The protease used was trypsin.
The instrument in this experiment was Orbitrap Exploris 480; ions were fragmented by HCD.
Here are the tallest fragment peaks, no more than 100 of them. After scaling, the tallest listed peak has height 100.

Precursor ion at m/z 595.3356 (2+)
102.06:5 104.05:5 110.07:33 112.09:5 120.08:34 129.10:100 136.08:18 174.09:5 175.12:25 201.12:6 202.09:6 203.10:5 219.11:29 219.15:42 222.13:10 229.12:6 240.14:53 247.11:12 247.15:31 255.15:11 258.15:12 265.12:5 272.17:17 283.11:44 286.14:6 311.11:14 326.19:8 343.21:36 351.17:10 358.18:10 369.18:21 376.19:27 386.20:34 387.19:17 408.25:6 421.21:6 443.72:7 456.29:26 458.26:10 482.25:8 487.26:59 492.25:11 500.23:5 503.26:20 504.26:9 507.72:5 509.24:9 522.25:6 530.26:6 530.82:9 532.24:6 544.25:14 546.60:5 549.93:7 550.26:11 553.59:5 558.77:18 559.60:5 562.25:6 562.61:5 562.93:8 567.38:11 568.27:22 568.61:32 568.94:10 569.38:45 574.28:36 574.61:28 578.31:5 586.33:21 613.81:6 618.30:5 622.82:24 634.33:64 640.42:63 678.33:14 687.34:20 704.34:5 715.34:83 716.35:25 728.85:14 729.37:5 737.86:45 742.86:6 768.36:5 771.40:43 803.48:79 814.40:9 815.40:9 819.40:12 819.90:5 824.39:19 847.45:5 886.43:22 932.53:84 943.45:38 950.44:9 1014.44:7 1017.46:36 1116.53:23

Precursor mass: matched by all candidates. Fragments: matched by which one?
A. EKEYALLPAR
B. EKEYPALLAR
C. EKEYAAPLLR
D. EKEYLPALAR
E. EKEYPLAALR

Chosen: A (EKEYALLPAR). Series b and y, matched ions: 11 for A, 7 for B, 8 for C, 7 for D and 7 for E.

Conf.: 99%
Annotation:
- 175.12: y1
- 343.21: y3
- 456.29: y4
- 569.38: y5
- 640.42: y6
- 803.48: y7
- 932.53: y8
- 530.82: y9^2+
- 258.15: b2
- 387.19: b3
- 847.45: b7
- 326.19: y3-NH3
- 240.14: b2-H2O
- 369.18: b3-H2O
- 532.24: b4-H2O
- 102.06: a1
- 586.33: precursor-H2O^2+
- 421.21: internal KEY
- 492.25: internal KEYA
- 112.09: immonium R-NH3
- 136.08: immonium Y
Apparently also in the isolation window: M(ox)YTEKVMDHFTNPR, charge 3, m/z 595.61; its peaks: y2 272.17, b2 311.11, y4 487.26, y5 634.33, b6 768.36, y6 771.40, y7 886.43, b8 1014.44, y8 1017.46, y9 1116.53